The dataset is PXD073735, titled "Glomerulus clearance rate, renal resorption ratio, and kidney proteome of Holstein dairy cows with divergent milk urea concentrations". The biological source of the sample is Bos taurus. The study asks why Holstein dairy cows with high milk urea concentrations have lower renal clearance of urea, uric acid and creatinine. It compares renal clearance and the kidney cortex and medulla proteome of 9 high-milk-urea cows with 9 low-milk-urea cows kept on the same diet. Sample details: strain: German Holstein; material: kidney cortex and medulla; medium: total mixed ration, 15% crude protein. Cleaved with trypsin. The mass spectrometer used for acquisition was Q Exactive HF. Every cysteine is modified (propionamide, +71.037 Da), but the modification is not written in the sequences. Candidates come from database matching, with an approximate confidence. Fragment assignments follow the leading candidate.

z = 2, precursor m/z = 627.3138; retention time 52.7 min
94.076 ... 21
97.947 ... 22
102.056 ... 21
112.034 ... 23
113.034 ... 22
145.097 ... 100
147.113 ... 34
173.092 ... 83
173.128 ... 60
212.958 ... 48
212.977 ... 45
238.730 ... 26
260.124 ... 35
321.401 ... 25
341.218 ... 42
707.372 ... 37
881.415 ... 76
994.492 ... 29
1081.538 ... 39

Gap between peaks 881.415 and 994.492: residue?
Gap: 113.077 | Match: leucine or isoleucine (L/I) | Residue mass: 113.084

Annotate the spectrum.
145.097 = a2 | 147.113 = y1 | 173.092 = b2 | 260.124 = b3 | 707.372 = y6 | 881.415 = y7 | 994.492 = y8 | 1081.538 = y9

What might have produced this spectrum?
TASLCQLDGFK
Match probability: 0.99

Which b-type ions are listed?
b2 and b3.